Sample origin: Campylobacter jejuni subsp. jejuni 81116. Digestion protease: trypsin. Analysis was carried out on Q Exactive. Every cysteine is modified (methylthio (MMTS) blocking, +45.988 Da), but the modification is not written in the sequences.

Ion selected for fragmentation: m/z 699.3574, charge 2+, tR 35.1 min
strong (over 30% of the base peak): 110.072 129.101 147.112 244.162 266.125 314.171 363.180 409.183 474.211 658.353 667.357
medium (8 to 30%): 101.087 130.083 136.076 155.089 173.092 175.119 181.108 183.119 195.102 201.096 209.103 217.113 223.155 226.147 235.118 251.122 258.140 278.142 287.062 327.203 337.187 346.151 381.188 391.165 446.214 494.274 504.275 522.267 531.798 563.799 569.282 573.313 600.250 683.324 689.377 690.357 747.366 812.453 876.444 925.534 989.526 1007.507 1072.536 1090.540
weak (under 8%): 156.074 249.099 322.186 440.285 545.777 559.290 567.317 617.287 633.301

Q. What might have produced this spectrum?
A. EAAHLKDELM[Oxidation]PK
Certainty: 99%

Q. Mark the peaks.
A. immonium H at 110.072, y1-H2O at 129.101, y1-NH3 at 130.083, y1 at 147.112, a2 at 173.092, y2 at 244.162, internal AHL at 322.186, y3-CH4SO at 327.203, a4 at 381.188, b4-H2O at 391.165, b4 at 409.183, y4-CH4SO at 440.285, y4 at 504.275, b5 at 522.267, y9-CH4SO^2+ at 531.798, y9^2+ at 563.799, b11-H2O^2+ at 617.287, parent-CH4SO^2+ at 667.357, parent-H2O^2+ at 690.357, b7-H2O at 747.366, y7 at 876.444, y8-CH4SO at 925.534, y8 at 989.526, b9 at 1007.507, b10-CH4SO at 1090.540

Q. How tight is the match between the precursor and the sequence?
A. Error -1.3 ppm vs. calculated m/z 699.3583.

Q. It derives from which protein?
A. Argininosuccinate synthase (argG, A8FL83), residues 301 to 312.

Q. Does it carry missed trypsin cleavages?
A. 1 altogether: after K6.